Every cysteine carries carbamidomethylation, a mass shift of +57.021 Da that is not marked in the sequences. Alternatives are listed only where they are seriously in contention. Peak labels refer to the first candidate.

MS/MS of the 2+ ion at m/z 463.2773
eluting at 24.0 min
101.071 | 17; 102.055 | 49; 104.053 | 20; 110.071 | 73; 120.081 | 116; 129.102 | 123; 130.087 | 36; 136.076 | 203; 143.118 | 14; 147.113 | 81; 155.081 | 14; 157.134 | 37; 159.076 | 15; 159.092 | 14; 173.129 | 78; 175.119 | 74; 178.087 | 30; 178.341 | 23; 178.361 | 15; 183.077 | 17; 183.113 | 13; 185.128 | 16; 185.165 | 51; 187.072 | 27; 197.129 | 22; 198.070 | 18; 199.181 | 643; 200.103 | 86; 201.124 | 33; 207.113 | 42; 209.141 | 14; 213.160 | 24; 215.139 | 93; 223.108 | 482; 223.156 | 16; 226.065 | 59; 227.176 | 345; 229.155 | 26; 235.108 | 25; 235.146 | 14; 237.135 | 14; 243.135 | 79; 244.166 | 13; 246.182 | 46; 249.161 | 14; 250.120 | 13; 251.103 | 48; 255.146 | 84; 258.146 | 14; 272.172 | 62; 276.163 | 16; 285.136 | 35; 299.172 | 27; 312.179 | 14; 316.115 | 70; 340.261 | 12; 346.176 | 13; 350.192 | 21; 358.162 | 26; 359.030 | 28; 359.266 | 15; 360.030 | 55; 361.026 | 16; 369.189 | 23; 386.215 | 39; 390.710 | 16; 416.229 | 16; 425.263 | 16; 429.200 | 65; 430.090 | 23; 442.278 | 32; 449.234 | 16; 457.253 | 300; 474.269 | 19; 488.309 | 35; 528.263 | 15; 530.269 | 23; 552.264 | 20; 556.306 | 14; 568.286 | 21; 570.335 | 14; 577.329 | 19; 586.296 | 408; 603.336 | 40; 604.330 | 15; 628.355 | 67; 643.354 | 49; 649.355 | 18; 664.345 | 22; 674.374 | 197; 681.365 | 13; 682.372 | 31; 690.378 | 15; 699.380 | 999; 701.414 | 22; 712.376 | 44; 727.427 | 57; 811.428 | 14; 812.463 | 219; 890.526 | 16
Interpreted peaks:
y6 699.380
a2 199.181
y5 586.296
b2 227.176
y4 457.253
y7 812.463
int LE-CO 215.139
y2-NH3 255.146
int LE 243.135
y1 175.119
y2 272.172
imm. E 102.055
y3 386.215
y5-NH3^2 285.136
y3-NH3 369.189
y5-H2O 568.286
y6^2 350.192
y6-H2O 681.365
b3 340.261
Proposed sequence: ILLEANPR
Certainty: very strong
Also possible: nothing close
Chemical formula: C41H72N12O12; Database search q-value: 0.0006; Precursor neutral mass: 924.540 Da; Stretches of unproven order: none

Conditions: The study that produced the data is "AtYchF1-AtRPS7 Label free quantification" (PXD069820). The material is from Arabidopsis thaliana. Experimental condition: material: whole seedlings; time: 11 days old. Proteins were proteolysed with trypsin. MS2 spectra: HCD, acquired on Orbitrap Fusion Lumos.